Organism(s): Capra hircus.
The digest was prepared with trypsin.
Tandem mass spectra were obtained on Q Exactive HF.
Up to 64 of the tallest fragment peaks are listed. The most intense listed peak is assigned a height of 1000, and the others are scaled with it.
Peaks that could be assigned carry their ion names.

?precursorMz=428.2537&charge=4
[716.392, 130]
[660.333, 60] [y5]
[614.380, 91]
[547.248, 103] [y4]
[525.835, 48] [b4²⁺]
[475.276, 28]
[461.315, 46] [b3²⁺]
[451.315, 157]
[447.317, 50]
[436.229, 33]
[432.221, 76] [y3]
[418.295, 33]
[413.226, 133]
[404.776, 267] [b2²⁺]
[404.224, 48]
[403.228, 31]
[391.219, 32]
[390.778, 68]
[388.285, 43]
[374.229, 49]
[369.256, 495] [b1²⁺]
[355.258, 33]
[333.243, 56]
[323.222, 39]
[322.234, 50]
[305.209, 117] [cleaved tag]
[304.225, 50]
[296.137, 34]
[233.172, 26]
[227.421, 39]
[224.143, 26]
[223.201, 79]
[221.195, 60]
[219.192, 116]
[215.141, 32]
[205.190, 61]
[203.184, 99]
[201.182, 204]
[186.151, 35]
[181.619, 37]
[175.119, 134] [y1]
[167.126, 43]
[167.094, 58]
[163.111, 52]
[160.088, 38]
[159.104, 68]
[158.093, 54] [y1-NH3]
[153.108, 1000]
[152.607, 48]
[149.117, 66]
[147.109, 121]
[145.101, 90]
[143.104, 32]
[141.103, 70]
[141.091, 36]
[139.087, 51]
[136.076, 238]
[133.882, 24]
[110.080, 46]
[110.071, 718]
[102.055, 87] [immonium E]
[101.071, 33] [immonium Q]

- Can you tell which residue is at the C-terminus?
  Arginine, written R.

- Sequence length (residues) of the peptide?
  Its length is 9 residues.

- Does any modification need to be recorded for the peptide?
  Affirmative: an iTRAQ 8-plex tag on the N-terminus and an iTRAQ 8-plex tag on K1.

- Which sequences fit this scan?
  [+304.2054]-K[+304.2054]ALELDQER
How sure: very strong, 99%

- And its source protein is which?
  Radixin (RDX, A0A452FA94), residues 371 to 379; it is shared, with other genes numbering 2.

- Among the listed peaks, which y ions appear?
  y1, y3, y4 and y5.

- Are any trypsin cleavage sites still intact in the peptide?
  Cleavage was missed after K1, for a total of 1.